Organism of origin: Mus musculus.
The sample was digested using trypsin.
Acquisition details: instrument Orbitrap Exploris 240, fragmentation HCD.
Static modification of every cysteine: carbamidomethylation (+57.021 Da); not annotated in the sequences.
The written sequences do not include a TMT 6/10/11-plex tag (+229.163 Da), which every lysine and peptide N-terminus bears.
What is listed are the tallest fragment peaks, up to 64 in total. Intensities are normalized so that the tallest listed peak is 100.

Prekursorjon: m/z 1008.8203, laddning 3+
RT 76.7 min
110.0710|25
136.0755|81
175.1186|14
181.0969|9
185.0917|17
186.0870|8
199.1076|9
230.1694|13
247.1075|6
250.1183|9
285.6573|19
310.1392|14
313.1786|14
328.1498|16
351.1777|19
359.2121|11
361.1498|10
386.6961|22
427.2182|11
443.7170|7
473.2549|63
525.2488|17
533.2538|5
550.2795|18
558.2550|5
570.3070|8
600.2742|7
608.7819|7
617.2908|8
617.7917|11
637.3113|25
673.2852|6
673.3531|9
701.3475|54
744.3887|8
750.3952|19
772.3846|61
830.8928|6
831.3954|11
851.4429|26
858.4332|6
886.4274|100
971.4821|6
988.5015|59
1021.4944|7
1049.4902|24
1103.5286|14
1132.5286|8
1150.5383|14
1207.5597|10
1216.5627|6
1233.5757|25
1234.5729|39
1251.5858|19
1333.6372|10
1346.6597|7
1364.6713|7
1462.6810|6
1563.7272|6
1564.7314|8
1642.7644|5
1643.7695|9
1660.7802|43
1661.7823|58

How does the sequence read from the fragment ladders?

In neutral form, the 3+ precursor at m/z 1008.8203 has a mass of 3023.439 Da.

y series, read from the C-terminus, beginning at water plus a proton (19.018):
y1 175.1186: +156.1008 = R
y? 550.2795: +375.1609 = residues not identified by this step
y? 637.3113: +87.0318 = S
y? 750.3952: +113.0839 = L/I
y? 851.4429: +101.0477 = T
y? 988.5015: +137.0586 = H
y? 1103.5286: +115.0271 = D
y? 1234.5729: +131.0443 = M
y? 1333.6372: +99.0643 = V
y? 1462.6810: +129.0438 = E
y? 1563.7272: +101.0462 = T
y? 1660.7802: +97.0530 = P
MH+ - last y ion: 1363.67 = residues not identified by this step

From the N-terminus, the b series, with one proton (1.007) as its origin:
b1 359.2121: +358.2048 = E with the terminal +229.16
b2 473.2549: +114.0428 = N
b3 570.3070: +97.0521 = P
b4 701.3475: +131.0405 = M
b5 772.3846: +71.0371 = A
b6 886.4274: +114.0428 = N
b7 1049.4902: +163.0628 = Y
b8 1150.5383: +101.0481 = T
b9 1251.5858: +101.0475 = T
b10 1364.6713: +113.0855 = L/I

What the steps support is ENPMANYTTLPTEVMDHTLS(375.1609 Da)R; they leave the rest open. Mass does not tell L from I, so L stands for either.

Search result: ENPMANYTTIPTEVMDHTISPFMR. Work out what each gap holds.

PFM weighs 375.162, for the gap of 375.1609.
Peptide mass: 3023.439 Da (calculated).

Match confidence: secure
Fragment matches: b6 at 886.4274, Y immonium at 136.0755, b2 at 473.2549, b5 at 772.3846, y8 at 988.5015, y14 13C at 1661.7823, b4 at 701.3475, y14 at 1660.7802, y10 at 1234.5729, y7 at 851.4429, y5 at 637.3113, H immonium at 110.0710, b9-H2O at 1233.5757, b7 at 1049.4902, y6 at 750.3952, b9 at 1251.5858, y4 at 550.2795, SP internal at 185.0917, PTE internal at 328.1498, y1 at 175.1186, b8 at 1150.5383, PTE-H2O internal at 310.1392, y9 at 1103.5286, cleaved tag at 230.1694, b1 at 359.2121, PTEV internal at 427.2182, y10^2 at 617.7917, y14^2 13C at 831.3954, y11 at 1333.6372, a4 at 673.3531, PT-H2O internal at 181.0969, y14-H2O 13C at 1643.7695, PT internal at 199.1076, a5 at 744.3887, b3 at 570.3070, AN internal at 186.0870, b8-H2O at 1132.5286, y13 13C at 1564.7314, a7 at 1021.4944, b10-H2O at 1346.6597, y10-H2O^2 at 608.7819, b10 at 1364.6713, a6 at 858.4332, y10-H2O at 1216.5627, y8-NH3 at 971.4821, y13 at 1563.7272, y14^2 at 830.8928, PTEVMD internal at 673.2852, y12 at 1462.6810, y4-NH3 at 533.2538, PTEVM internal at 558.2550, y14-H2O at 1642.7644